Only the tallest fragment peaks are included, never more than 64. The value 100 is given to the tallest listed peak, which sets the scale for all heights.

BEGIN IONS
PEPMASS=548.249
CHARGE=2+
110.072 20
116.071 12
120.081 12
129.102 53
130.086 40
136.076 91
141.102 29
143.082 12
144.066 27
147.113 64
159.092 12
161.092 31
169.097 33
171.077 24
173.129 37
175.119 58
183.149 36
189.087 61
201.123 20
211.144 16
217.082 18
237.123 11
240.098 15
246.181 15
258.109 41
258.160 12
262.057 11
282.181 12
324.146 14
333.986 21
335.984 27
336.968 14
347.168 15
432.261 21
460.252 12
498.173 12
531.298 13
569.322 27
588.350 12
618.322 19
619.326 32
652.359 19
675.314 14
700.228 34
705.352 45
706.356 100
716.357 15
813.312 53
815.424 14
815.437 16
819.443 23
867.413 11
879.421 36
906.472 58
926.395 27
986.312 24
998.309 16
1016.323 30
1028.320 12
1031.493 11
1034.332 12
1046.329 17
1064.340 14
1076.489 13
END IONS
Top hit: DTYM[Oxidation]HWVK [0.99]
Elemental formula: C50H70N12O14S
Calculated mass: 1094.4855 Da
Share of listed intensity explained: 30%
Bonds covered: 6 of 7
Stretches of unproven order: D1-T2
Fragment ions: 147.113 (y1) | 246.181 (y2) | 432.261 (y3) | 569.322 (y4) | 716.357 (y5) | 879.421 (y6) | 217.082 (b2) | 129.102 (y1-H2O) | 130.086 (y1-NH3) | 652.359 (y5-CH4SO) | 815.424 (y6-CH4SO) | 189.087 (a2) | 110.072 (H immonium) | 136.076 (Y immonium) | 159.092 (W immonium)

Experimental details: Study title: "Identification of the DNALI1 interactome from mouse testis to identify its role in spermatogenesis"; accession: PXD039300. The sample originates from Mus musculus. Proteins were cut into peptides with trypsin. Processing: isotope clusters collapsed and converted to charge 1; other peaks left as measured.